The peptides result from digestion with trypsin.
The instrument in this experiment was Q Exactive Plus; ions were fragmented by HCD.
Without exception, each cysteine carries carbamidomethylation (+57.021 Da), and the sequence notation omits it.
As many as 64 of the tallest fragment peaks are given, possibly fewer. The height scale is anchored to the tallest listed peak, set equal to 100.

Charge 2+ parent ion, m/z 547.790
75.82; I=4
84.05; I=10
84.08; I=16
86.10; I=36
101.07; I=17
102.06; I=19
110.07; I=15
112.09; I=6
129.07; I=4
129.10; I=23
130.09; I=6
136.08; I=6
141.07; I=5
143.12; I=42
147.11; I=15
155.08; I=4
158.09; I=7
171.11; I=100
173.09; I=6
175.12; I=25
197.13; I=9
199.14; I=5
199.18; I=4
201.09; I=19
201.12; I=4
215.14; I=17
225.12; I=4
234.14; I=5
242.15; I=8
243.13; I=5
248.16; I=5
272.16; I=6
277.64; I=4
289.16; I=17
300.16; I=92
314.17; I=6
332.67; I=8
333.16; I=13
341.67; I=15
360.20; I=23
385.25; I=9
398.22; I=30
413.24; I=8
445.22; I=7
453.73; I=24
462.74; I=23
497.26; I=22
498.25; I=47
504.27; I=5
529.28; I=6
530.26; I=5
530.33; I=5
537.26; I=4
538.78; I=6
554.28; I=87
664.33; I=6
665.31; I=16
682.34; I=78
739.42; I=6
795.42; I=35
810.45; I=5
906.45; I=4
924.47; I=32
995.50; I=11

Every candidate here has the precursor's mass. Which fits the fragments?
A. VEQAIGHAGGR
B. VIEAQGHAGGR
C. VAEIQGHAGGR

The answer is VAEIQGHAGGR, option C.

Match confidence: 99%
Ion assignments: imm E-H2O 84.05 | imm L/I 86.10 | imm Q 101.07 | imm E 102.06 | imm H 110.07 | imm R-NH3 112.09 | int AG 129.07 | a2 143.12 | y1-NH3 158.09 | b2 171.11 | int AE-CO 173.09 | y1 175.12 | int AE 201.09 | int EI-CO 215.14 | int EI-H2O 225.12 | int IQ 242.15 | int EI 243.13 | a3 272.16 | y6^2 277.64 | y3 289.16 | b3 300.16 | int AEI 314.17 | y7-NH3^2 333.16 | y7^2 341.67 | y4 360.20 | a4 385.25 | y8^2 398.22 | b4 413.24 | y9-H2O^2 453.73 | y9^2 462.74 | y5 497.26 | y10^2 498.25 | precursor-H2O^2 538.78 | y6 554.28 | y7-NH3 665.31 | y7 682.34 | y8 795.42 | y9-H2O 906.45 | y9 924.47 | y10 995.50